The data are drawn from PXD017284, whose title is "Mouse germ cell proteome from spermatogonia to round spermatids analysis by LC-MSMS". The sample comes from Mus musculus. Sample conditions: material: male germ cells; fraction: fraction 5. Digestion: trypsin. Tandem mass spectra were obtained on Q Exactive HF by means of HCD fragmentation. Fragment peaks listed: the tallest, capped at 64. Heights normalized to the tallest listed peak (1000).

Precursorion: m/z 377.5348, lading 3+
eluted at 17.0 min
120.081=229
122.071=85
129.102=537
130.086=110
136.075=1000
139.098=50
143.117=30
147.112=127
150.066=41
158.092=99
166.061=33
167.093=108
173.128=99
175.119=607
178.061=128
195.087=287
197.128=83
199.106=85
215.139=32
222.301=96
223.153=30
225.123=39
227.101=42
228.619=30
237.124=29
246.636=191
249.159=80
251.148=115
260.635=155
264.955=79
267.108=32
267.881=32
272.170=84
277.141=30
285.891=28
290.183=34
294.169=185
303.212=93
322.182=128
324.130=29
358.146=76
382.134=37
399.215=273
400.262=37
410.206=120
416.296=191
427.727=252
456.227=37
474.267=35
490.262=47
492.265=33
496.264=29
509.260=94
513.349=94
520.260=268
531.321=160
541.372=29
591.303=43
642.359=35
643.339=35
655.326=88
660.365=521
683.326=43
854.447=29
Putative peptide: IYGHEDIKR
Confidence: 0.99
Formula: C50H79N15O15
Calculated monoisotopic mass: 1129.5880 Da
Matched intensity: 50%
Bond coverage: 8 of 8
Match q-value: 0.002
Species: Mus musculus
Observed mass: 1129.583 Da
Residues the ladder does not order: none
What each peak is:
175.119 → y_1 +R
303.212 → y_2 +K
416.296 → y_3 +I
531.321 → y_4 +D
660.365 → y_5 +E
399.215 → y_6++ +H
854.447 → y_7 +G
427.727 → y_7++
509.260 → y_8++ +Y
158.092 → y_1-NH3
642.359 → y_5-H2O
643.339 → y_5-NH3
249.159 → a_2
167.093 → int. GH-CO
195.087 → int. GH
267.108 → int. HE
324.130 → int. GHE
382.134 → int. HED
136.075 → imm. Y